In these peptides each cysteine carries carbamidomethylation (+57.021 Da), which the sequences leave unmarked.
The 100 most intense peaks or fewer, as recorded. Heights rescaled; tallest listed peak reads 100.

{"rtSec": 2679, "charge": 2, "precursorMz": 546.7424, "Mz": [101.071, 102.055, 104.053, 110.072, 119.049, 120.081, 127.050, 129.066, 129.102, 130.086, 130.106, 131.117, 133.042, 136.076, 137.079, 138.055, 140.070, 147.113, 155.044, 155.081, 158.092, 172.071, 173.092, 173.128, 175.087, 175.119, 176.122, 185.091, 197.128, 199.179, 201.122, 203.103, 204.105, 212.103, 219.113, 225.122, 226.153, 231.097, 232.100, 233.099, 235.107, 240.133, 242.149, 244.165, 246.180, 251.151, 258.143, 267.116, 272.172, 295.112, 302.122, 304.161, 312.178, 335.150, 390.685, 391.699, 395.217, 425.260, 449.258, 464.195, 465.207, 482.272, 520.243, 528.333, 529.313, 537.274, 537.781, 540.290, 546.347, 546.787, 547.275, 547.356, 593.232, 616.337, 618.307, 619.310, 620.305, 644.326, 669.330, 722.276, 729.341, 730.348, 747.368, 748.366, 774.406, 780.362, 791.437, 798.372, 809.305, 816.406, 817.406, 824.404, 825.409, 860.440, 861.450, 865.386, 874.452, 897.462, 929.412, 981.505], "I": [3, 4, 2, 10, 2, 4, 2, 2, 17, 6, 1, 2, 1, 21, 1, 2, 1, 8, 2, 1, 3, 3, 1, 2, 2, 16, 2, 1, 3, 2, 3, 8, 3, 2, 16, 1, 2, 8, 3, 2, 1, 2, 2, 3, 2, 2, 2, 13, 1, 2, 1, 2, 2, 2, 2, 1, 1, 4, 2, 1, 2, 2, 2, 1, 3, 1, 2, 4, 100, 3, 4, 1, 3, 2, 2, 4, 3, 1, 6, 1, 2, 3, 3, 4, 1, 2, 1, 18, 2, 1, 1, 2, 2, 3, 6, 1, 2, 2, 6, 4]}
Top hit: YMEEDLHR
Confidence: confident, 99%
Modifications: none
Calculated monoisotopic mass: 1091.4706 Da
Precursor error: -0.3 ppm
Bond coverage: 7 of 7
Stretches of unproven order: none
Fragment matches:
- imm. E, 102.055
- imm. M, 104.053
- imm. H, 110.072
- imm. Y, 136.076
- imm. Y iso1, 137.079
- y1-NH3, 158.092
- y1, 175.119
- y1 iso1, 176.122
- a2, 267.116
- b2, 295.112
- y2, 312.178
- y6-H2O++, 390.685
- y3, 425.260
- y7++, 465.207
- y4, 540.290
- y5, 669.330
- y6-H2O, 780.362
- y6, 798.372
- y7, 929.412

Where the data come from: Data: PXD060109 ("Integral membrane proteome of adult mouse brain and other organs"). The sample was obtained from Mus musculus. Sample conditions: genotype: wild type; material: intestine; extract: integral membrane fraction (carbonate-extracted); time: adult. Digestion of the proteins employed trypsin.